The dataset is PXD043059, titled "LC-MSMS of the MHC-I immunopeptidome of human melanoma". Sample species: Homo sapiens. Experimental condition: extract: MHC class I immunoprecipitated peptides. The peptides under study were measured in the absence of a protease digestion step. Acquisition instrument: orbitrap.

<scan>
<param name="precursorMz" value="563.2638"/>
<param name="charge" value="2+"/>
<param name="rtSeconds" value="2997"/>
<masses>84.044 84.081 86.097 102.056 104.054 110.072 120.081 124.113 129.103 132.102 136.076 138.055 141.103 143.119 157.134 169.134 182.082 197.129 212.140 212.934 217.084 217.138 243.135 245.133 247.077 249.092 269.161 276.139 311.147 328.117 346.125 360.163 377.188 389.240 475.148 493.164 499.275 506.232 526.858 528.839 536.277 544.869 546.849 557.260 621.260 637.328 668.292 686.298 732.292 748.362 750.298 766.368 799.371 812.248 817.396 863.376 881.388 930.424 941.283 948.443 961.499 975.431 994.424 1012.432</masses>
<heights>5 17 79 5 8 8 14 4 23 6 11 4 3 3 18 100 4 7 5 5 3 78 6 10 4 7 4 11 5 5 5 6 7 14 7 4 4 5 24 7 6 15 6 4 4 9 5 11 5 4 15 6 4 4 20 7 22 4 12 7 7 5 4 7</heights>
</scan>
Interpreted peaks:
| m/z | ion |
|---|---|
| 132.102 | y1 +L |
| 389.240 | y3 +KE |
| 536.277 | y4 +M[+15.9949] |
| 637.328 | y5 +T |
| 766.368 | y6 +E |
| 881.388 | y7 +D |
| 1012.432 | y8 +M |
| 245.133 | b2 +LM |
| 360.163 | b3 +D |
| 994.424 | b8 |
| 243.135 | y2-H2O |
| 748.362 | y6-H2O |
| 817.396 | y7-CH4SO |
| 863.376 | y7-H2O |
| 948.443 | y8-CH4SO |
| 930.424 | b8-CH4SO |
| 217.138 | a2 |
| 328.117 | int. DET-H2O |
| 346.125 | int. DET |
| 377.188 | int. TM[+15.9949]K |
| 493.164 | int. DETM[+15.9949] |
| 506.232 | int. ETM[+15.9949]K |
| 84.044 | imm(E-H2O) |
| 84.081 | imm(K-NH3) |
| 86.097 | imm(L/I) |
| 102.056 | imm(E) |
| 104.054 | imm(M) |
Hits:
#1 LMDETM[+15.9949]KEL - confident, 99%
Precursor mass error: +3.3 ppm
Share of listed intensity explained: 48%
Cleavages seen: 7 of 8
Neutral mass: 1124.513 Da
Stretches of unproven order: K7-E8